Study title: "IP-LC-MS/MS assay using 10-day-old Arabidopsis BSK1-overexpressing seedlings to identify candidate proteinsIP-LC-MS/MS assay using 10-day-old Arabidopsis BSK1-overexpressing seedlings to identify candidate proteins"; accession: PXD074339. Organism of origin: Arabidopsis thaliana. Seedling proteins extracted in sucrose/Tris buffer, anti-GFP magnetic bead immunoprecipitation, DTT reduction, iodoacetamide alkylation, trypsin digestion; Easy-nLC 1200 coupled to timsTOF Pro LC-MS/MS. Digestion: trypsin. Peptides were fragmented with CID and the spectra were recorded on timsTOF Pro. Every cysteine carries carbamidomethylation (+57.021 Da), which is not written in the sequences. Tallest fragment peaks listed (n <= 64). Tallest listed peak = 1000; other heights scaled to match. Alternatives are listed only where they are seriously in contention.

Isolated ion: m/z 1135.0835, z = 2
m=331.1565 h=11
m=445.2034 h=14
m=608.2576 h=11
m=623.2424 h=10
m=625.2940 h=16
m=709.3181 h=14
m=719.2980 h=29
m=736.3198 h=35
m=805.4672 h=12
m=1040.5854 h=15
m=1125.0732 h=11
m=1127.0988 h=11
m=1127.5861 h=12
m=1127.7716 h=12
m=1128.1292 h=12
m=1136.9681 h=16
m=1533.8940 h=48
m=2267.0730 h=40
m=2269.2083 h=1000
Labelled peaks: 1040.5854 (y10), 1533.8940 (y15), 608.2576 (b5), 736.3198 (b6 +Q)
Proposed peptide: CGINYQPPTVVPGGDLAKVQR
Estimated probability: 0.60
Runners-up: none close
Neutral mass: 2268.152 Da